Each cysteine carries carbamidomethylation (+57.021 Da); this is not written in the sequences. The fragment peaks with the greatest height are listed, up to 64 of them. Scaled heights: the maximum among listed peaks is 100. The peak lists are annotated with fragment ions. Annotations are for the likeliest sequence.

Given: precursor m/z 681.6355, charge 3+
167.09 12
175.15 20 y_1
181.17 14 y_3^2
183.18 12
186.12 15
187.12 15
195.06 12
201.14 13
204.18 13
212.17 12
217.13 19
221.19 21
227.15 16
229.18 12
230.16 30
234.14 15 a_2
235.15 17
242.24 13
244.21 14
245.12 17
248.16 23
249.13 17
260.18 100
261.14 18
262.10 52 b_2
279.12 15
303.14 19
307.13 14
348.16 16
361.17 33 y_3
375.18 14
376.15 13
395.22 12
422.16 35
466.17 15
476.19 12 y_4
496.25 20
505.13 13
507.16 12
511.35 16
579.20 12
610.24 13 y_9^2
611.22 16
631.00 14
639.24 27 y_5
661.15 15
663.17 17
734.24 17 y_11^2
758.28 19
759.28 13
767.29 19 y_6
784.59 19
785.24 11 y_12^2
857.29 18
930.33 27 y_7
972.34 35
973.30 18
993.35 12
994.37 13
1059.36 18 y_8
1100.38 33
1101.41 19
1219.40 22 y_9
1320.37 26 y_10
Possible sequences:
* FNNVTFTCEYKYDGER	0.99
Chemical formula: C90H127N23O30S | Monoisotopic mass: 2041.8840 Da | Precursor error: +0.3 ppm | Measured neutral mass: 2041.885 Da | Residues whose order the peaks leave open: F1-N2, N3-V4, G14-E15

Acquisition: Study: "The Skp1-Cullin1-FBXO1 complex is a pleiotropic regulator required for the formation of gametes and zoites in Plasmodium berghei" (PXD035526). Source species: Plasmodium berghei anka. Recorded for this sample: strain: ANKA; extract: anti-HA co-immunoprecipitation. Fragment tolerance: 0.5 m/z.